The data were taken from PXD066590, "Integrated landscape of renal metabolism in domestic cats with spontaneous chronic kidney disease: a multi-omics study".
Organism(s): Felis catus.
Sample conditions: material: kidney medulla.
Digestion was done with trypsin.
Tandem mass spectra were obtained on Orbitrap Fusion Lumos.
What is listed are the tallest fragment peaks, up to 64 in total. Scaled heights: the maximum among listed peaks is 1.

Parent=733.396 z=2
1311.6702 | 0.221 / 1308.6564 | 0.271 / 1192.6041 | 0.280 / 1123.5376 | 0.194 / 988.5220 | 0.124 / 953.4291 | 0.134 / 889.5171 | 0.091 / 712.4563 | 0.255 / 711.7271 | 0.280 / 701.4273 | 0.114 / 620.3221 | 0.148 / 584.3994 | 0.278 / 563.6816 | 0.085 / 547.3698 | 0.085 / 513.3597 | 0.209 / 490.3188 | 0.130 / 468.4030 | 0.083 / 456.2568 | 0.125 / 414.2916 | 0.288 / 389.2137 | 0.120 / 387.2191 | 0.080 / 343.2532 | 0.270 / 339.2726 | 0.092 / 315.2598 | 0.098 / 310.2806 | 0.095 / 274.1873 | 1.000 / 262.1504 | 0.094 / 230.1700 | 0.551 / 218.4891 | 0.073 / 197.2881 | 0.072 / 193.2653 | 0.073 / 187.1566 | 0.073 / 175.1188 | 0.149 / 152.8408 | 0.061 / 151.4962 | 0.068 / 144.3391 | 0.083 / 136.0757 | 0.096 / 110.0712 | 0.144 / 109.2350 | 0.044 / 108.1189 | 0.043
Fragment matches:
- y1, 175.1188
- y2, 274.1873
- y3, 389.2137
- y8, 953.4291
- y10, 1123.5376
- b1, 343.2532
- b2, 414.2916
- b3, 513.3597
- b4, 584.3994
- b5, 712.4563
- b9, 1192.6041
- a1, 315.2598
- imm Y, 136.0757
- tag ion, 230.1700
Peptide call: [+229.1629]-IAVAQYSDDVR
ID confidence: 99%
Other possibilities: none
Formula: C61[13C]4H105N16[15N]O21
Matched intensity: 58%
Protein: Collagen type VI alpha 3 chain (COL6A3, A0ABI7X184)
Location: 669-679
Species: Felis catus
Precursor neutral mass: 1464.777 Da